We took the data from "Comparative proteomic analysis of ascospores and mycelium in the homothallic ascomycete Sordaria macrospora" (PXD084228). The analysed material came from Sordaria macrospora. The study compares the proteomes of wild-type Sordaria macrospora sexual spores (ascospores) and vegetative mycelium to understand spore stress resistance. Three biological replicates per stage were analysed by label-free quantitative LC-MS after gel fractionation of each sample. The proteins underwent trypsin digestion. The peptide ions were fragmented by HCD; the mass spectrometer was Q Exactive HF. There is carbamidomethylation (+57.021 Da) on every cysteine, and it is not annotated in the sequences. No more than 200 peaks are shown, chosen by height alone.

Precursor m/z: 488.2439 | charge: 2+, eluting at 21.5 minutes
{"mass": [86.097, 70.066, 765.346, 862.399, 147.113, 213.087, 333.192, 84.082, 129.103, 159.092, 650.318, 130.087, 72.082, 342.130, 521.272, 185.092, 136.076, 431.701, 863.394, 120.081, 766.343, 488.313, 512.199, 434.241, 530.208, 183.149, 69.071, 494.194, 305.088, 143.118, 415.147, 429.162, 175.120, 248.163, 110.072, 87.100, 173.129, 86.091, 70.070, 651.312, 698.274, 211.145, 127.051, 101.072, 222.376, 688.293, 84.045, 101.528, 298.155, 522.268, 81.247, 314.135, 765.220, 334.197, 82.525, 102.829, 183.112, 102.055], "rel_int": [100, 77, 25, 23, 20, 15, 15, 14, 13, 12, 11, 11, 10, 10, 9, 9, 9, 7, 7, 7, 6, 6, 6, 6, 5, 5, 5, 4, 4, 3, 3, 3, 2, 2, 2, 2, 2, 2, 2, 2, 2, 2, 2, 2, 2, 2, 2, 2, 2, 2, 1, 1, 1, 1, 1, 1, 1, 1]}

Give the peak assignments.
- 70.066: imm. P
- 84.045: imm. E-H2O
- 84.082: imm. K-NH3
- 86.097: imm. L/I
- 87.100: imm. L/I iso1
- 102.055: imm. E
- 129.103: y1-H2O
- 130.087: y1-NH3
- 147.113: y1
- 159.092: imm. W
- 183.149: a2
- 185.092: int. PD-CO
- 211.145: b2
- 213.087: int. PD
- 333.192: y2
- 334.197: y2 iso1
- 342.130: int. PDE
- 429.162: int. PDES
- 431.701: y7²⁺
- 434.241: y3
- 521.272: y4
- 530.208: int. PDEST
- 650.318: y5
- 765.346: y6
- 766.343: y6 iso1
- 862.399: y7

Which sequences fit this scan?
IPDESTWK
Estimated probability: 0.99

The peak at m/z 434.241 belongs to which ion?
m/z 434.241 is identified as y3, representing the last 3 residues (TWK), charge 1+.

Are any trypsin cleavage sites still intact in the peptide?
It has none.